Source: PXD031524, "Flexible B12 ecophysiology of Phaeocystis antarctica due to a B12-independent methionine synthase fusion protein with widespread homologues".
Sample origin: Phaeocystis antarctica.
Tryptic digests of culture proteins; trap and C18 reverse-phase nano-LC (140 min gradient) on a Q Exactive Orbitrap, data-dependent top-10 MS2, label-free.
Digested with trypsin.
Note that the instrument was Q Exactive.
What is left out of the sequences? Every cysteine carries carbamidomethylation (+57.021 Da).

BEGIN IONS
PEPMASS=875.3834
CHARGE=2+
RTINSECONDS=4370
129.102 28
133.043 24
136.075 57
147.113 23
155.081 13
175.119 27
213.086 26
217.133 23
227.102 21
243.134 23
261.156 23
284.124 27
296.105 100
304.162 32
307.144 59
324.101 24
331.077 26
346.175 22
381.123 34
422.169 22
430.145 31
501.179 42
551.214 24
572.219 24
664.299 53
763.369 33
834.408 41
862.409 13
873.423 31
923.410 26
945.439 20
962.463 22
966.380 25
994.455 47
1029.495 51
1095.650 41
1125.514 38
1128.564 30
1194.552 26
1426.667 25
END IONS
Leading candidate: CYGPFYQAVIEDCK
Estimated probability: 99%
Error: -0.9 ppm
Observed mass: 1748.752 Da
Labelled peaks: 147.113: y1 | 307.144: y2 | 422.169: y3 | 551.214: y4 | 664.299: y5 | 763.369: y6 | 834.408: y7 | 962.463: y8 | 1125.514: y9 | 1426.667: y12 | 324.101: b2 | 381.123: b3 | 129.102: y1-H2O | 945.439: y8-NH3 | 133.043: a1 | 296.105: a2 | 155.081: GP internal | 243.134: IE internal | 136.075: imm Y